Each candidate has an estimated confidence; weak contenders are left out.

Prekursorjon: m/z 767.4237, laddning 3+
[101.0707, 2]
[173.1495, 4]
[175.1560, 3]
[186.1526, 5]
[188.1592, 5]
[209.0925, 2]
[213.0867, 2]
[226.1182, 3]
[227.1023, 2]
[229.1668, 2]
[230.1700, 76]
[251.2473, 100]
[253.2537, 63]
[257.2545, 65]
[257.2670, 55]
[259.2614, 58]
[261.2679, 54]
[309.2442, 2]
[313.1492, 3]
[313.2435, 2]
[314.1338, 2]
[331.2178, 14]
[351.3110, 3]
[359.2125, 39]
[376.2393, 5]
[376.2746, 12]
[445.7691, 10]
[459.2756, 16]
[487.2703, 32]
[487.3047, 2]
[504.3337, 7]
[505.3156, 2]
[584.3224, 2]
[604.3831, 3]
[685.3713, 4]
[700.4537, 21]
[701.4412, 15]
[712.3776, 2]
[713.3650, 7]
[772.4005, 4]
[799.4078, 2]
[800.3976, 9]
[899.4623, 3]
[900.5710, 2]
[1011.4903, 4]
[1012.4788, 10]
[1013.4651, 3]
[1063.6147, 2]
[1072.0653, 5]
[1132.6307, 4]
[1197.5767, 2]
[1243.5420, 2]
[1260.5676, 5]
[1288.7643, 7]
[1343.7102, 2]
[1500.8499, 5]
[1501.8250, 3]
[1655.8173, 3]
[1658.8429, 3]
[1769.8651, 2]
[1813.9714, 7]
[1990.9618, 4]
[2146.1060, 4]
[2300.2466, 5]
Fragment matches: imm(Q) = 101.0707 | whole tag = 230.1700 | int PQ[Deamidated]S = 314.1338 | a1 = 331.2178 | b1 = 359.2125 | y1 = 376.2746 | a2 = 459.2756 | b2 = 487.2703 | y2-NH3 = 487.3047 | y2 = 504.3337 | b3 = 584.3224 | a4 = 685.3713 | y4 = 700.4537 | b4 = 713.3650 | a5 = 772.4005 | b5 = 800.3976 | b7 = 1012.4788 | b9 = 1243.5420 | y9 = 1500.8499 | y12 = 1813.9714 | precursor = 2300.2466
Candidate peptides:
#1 [TMT6plex]-EQPQ[Deamidated]SPDAC[Carbamidomethyl]K[TMT6plex]PVQK[TMT6plex]: 98%
Mods: a TMT 6/10/11-plex tag on the N-terminus, deamidation on Q4, carbamidomethylation on C9, a TMT 6/10/11-plex tag on K10 and a TMT 6/10/11-plex tag on K14 | Bonds covered: 10 of 13 | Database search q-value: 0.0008 | Measured neutral mass: 2299.249 Da | Order taken from the database: P6-D7, A8-C9, P11-V12

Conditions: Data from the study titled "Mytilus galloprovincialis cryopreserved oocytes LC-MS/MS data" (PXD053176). Organism of origin: Mytilus galloprovincialis. The sample: material: oocytes; multiplexed conditions: seawater control, DMSO 1.5 M, ethylene glycol 1.5 M, each cryoprotectant with flash freezing or monitored slow freezing; fraction: 3. Proteins were cut into peptides with trypsin. The mass spectrometer used for acquisition was LTQ Orbitrap Elite.